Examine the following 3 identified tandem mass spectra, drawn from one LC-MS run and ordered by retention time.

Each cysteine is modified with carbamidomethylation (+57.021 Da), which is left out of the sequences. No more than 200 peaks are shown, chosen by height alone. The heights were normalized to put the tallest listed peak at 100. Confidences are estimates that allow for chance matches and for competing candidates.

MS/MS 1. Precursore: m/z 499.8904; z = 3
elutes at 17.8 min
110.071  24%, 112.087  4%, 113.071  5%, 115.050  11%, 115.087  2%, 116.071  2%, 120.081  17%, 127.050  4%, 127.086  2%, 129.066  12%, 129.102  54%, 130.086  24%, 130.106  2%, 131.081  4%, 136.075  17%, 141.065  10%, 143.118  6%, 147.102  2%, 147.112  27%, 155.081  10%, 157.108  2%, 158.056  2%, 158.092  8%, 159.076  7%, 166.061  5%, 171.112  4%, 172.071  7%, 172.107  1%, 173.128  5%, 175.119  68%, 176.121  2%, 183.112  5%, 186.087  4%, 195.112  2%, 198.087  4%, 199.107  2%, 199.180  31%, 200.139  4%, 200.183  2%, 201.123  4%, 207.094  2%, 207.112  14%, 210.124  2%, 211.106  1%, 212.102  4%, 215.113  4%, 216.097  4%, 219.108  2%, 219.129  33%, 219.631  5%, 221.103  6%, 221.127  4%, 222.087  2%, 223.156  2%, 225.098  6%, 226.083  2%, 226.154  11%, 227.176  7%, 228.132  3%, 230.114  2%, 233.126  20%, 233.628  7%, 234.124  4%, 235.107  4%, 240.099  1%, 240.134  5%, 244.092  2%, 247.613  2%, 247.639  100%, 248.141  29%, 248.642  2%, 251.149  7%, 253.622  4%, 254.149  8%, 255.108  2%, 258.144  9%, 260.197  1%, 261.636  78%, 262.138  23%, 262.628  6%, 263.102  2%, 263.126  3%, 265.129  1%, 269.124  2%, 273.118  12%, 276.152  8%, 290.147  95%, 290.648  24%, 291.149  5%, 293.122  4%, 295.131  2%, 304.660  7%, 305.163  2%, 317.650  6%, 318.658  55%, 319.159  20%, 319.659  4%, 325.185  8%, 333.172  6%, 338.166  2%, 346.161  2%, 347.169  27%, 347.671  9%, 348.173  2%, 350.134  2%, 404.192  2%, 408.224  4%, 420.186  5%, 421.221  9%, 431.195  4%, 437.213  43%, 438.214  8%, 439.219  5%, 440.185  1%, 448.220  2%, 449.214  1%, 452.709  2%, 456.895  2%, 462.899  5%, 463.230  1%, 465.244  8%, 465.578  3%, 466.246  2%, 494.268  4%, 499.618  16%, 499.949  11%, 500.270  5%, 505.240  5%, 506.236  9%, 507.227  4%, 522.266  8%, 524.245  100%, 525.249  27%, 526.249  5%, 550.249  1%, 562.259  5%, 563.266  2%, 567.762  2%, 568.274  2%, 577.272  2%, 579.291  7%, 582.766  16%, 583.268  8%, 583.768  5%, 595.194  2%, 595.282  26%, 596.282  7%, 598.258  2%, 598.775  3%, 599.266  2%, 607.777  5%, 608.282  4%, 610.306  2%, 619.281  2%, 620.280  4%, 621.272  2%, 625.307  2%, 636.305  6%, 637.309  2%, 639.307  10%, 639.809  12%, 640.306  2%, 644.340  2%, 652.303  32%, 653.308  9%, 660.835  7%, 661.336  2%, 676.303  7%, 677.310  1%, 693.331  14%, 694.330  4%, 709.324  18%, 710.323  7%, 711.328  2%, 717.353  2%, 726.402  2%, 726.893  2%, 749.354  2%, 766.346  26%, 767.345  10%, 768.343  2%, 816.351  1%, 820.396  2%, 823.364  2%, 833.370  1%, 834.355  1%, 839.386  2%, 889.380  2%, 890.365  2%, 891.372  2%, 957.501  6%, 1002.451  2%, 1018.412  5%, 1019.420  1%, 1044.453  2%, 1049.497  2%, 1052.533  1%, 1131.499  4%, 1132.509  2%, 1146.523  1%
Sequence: [Gln->pyro-Glu]-QFLDFGSVNACEK
Conf.: 90%
Next best: n/a
Matched intensity: 9% | Bonds covered: 7 of 12 | Observed mass: 1496.649 Da
Annotated peaks: 129.102 [y1-H2O]; 147.112 [y1]; 130.086 [y1-NH3]; 120.081 [imm F]; 506.236 [y9++]; 258.144 [y2-H2O]; 276.152 [y2]; 620.280 [y11++]; 507.227 [y4]; 621.272 [y5]; 130.106 [y1-H2O M+1]; 404.192 [y7++]

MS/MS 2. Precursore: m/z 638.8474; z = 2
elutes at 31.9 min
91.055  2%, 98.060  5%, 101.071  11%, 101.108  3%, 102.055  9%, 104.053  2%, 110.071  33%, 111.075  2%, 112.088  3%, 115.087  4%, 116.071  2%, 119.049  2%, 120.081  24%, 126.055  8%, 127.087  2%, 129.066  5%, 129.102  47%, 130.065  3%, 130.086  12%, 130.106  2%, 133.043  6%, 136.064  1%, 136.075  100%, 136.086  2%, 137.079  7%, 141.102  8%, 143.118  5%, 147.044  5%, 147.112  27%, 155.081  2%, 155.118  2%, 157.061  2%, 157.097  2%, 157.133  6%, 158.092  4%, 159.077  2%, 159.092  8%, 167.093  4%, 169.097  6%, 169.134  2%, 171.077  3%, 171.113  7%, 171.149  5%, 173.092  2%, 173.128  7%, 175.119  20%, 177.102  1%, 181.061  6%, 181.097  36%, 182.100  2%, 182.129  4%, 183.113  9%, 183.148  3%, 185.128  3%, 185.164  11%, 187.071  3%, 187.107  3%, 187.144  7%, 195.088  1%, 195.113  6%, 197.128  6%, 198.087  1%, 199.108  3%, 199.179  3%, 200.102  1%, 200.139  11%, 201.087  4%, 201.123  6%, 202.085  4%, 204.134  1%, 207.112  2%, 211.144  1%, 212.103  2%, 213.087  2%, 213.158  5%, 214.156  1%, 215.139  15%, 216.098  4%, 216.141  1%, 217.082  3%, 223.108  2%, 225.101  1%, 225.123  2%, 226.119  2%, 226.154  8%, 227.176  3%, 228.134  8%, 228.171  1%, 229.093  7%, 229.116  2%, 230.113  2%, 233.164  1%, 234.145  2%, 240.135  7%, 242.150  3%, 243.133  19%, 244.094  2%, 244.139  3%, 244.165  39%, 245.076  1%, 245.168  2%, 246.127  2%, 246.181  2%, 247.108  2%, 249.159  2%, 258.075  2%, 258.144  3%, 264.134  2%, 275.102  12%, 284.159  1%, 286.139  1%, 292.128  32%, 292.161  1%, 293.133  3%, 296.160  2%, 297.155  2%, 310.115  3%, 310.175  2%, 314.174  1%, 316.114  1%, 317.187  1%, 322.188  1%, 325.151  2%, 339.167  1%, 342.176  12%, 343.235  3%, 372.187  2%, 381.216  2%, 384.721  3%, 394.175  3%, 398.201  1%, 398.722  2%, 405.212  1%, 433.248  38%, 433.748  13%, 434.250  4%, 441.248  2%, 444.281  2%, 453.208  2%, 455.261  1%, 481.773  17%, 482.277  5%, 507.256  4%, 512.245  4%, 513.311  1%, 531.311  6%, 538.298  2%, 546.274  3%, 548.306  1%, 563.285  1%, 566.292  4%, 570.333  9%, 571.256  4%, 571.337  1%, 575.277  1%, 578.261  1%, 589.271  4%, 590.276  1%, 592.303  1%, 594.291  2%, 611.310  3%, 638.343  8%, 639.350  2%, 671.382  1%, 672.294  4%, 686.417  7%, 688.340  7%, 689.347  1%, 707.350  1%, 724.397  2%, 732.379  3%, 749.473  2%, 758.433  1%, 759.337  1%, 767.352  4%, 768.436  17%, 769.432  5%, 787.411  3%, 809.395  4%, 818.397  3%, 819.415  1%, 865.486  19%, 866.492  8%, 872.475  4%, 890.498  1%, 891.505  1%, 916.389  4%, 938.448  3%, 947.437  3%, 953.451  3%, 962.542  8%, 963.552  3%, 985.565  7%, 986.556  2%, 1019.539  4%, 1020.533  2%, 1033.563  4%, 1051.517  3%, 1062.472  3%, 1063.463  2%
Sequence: YQINNISTVPK
Conf.: 99%
Next best: n/a
Matched intensity: 31% | Bonds covered: 8 of 10 | Observed mass: 1275.680 Da
Annotated peaks: 136.075 [imm Y]; 129.102 [y1-H2O]; 244.165 [y2]; 292.128 [b2]; 147.112 [y1]; 342.176 [internal-INN]; 130.086 [y1-NH3]; 275.102 [b2-NH3]; 101.071 [imm Q]; 226.154 [y2-H2O]; 985.565 [y9]; 137.079 [imm Y M+1]; 531.311 [y5]; 872.475 [y8]; 293.133 [b2 M+1]; 343.235 [y3]; 101.108 [imm K]; 264.134 [a2]; 130.106 [y1-H2O M+1]; 444.281 [y4]; 245.168 [y2 M+1]; 758.433 [y7]; 405.212 [b3]; 455.261 [internal-INNI]; 548.306 [y10-H2O++]

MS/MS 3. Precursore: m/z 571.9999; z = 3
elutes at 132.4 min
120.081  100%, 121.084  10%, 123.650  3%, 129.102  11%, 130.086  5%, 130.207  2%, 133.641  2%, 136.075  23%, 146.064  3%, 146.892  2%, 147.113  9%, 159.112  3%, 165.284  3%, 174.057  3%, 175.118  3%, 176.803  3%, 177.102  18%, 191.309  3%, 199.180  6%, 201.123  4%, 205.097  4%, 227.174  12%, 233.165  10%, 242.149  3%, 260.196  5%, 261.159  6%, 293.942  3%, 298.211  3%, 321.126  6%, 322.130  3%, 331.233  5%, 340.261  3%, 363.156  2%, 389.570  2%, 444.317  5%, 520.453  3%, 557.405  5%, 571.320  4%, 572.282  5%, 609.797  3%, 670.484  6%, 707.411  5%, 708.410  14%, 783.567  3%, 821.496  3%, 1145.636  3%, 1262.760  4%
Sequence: GFYSVETFLLLLALK
Conf.: 99%
Next best: n/a
Matched intensity: 72% | Bonds covered: 8 of 14 | Observed mass: 1712.978 Da
Annotated peaks: 120.081 [imm F]; 136.075 [imm Y]; 177.102 [a2]; 227.174 [internal-LL]; 129.102 [y1-H2O]; 121.084 [imm F M+1]; 233.165 [internal-FL-CO]; 147.113 [y1]; 199.180 [internal-LL-CO]; 670.484 [y6]; 261.159 [internal-FL]; 260.196 [y2]; 331.233 [y3]; 444.317 [y4]; 557.405 [y5]; 130.086 [y1-NH3]; 205.097 [b2]; 783.567 [y7]; 298.211 [internal-LLA]; 340.261 [internal-LLL]

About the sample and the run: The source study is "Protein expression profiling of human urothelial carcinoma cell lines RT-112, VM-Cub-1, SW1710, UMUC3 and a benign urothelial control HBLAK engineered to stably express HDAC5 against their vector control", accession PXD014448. The sample originates from Homo sapiens. Protease used: trypsin. MS instrument: Q Exactive | fragmentation: HCD.